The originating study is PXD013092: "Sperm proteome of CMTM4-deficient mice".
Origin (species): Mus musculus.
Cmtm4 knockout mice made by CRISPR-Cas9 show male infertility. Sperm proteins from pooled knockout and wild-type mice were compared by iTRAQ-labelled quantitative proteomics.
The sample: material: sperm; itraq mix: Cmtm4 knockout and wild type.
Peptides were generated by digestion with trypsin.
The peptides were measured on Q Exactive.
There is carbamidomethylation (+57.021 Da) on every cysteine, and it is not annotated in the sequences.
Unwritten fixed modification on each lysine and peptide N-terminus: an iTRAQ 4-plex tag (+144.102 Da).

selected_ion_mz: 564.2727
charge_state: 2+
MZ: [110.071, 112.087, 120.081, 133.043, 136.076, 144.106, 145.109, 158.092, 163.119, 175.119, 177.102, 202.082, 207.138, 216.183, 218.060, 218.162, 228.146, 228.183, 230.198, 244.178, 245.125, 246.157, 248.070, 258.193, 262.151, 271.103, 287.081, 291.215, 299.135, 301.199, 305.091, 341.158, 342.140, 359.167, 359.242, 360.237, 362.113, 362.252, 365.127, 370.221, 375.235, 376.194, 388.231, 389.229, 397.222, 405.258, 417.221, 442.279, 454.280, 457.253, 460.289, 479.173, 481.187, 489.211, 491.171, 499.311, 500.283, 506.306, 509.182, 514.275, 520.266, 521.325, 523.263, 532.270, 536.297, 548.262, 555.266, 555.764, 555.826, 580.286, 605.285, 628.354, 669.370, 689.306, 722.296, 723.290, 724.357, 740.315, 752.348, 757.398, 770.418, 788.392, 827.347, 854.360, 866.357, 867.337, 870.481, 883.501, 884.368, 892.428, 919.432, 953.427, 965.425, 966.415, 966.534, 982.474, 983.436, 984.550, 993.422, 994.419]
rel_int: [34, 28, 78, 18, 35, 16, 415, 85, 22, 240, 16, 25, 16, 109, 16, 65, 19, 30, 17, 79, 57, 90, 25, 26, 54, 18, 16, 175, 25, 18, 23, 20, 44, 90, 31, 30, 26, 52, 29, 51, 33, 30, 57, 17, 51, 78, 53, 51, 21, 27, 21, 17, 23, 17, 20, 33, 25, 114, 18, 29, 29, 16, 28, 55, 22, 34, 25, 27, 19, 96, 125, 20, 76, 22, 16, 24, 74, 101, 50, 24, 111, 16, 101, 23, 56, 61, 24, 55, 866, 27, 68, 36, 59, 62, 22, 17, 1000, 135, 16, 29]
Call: VGSCGFNSR
Match confidence: 0.99
Modified residues: only the fixed ones | Elemental formula: C43[13C]3H74N15[15N]O15S | Error: -0.2 ppm | From protein: Long-chain fatty acid transport protein 1 (Slc27a1, Q60714)
Interpreted peaks: 884.368 (y8), 145.109 (cleaved tag), 175.119 (y1), 605.285 (b5), 216.183 (a1), 827.347 (y7), 740.315 (y6), 580.286 (y5), 359.167 (y3-NH3), 158.092 (y1-NH3), 244.178 (b1), 120.081 (imm(F)), 724.357 (a6), 867.337 (y8-NH3), 245.125 (y2-NH3), 388.231 (b3), 866.357 (y8-H2O), 262.151 (y2), 370.221 (b3-H2O), 752.348 (b6), 953.427 (b8), 548.262 (b4), 376.194 (y3), 360.237 (a3), 365.127 (int. CGF), 520.266 (a4), 112.087 (imm(R-NH3)), 523.263 (y4), 555.764 (precursor-NH3^2), 362.113 (int. GSCG), 555.266 (precursor-H2O^2), 723.290 (y6-NH3), 305.091 (int. GSC), 301.199 (b2), 133.043 (imm(C(cam))), 479.173 (int. CGFN), 287.081 (int. GSC-H2O)